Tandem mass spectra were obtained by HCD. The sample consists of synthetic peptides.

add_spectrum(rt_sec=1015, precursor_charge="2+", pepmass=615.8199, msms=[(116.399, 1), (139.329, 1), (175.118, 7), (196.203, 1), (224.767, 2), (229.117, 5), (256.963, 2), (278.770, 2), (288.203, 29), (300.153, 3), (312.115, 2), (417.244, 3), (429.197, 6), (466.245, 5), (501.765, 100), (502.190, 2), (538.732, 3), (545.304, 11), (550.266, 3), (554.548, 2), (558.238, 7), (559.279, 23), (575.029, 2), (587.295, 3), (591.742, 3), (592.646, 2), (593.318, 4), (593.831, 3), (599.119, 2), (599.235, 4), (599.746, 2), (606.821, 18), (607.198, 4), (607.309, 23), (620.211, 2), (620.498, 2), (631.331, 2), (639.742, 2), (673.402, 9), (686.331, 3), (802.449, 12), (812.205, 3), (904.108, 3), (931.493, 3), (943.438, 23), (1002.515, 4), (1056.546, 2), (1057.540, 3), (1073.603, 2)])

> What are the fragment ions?
175.118 y1 | 288.203 y2 | 417.244 y3 | 545.304 y4 | 673.402 y5 | 802.449 y6 | 931.493 y7 | 466.245 y7 2+ | 1002.515 y8 | 501.765 y8 2+ | 559.279 y9 2+ | 229.117 b2 | 300.153 b3 | 429.197 b4 | 558.238 b5 | 686.331 b6 | 943.438 b8 | 550.266 y9-H2O 2+ | 606.821 p-H2O 2+ | 607.309 p-NH3 2+

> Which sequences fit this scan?
IDAEEKQELR
Confidence in the match: very high, 99%
Alternatives: none

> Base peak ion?
The signal at m/z 501.765 is annotated y8 2+: the last 8 residues (AEEKQELR), charge 2+.

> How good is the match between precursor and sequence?
The theoretical m/z is 615.8199, which gives an error of +0.1 ppm.

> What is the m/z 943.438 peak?
Peak m/z 943.438 -> b8: the first 8 residues (IDAEEKQE), charge 1+.

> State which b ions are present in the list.
b2, b3, b4, b5, b6 and b8.